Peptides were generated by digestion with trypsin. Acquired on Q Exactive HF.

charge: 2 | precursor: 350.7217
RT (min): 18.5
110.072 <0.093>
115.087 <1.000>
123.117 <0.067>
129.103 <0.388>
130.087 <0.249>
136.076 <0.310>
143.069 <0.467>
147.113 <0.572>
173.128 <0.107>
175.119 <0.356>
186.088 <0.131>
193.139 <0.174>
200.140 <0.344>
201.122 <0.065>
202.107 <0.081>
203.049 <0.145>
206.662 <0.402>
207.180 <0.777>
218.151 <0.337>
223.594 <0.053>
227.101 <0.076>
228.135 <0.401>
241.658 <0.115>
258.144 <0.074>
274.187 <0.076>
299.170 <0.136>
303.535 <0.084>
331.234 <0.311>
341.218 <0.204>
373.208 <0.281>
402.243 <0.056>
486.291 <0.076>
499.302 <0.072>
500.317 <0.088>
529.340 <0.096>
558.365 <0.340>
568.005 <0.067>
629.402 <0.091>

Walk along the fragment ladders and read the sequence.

Precursor m/z 350.7217, charge 2+, neutral mass 699.429 Da.

y series, C-terminal end first, starting from the mass of water plus a proton (19.018):
y1 147.113: +128.095 = K
y2 218.151: +71.038 = A
y3 331.234: +113.083 = L/I
y5 558.365: +227.131 = a gap (could be A + R, or L/I + N, or Q + V, in either order)
y6 629.402: +71.037 = A
Whole peptide (MH+) minus the last y ion: 71.03 = A

These singly charged ions give only part of the sequence: AA(227.131 Da)LAK. Any L could be I.

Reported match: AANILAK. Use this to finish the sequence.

227.131: NI, 227.127 by calculation
Whole peptide: calculated 699.428 Da, measured 699.429.

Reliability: fairly high, 95%
Labelled peaks:
* 147.11 = y1
* 218.15 = y2
* 331.23 = y3
* 558.37 = y5
* 629.40 = y6
* 129.10 = y1-H2O
* 130.09 = y1-NH3
* 200.14 = y2-H2O
* 201.12 = y2-NH3
* 115.09 = a2
* 299.17 = internal-ANI
* 341.22 = internal-NIL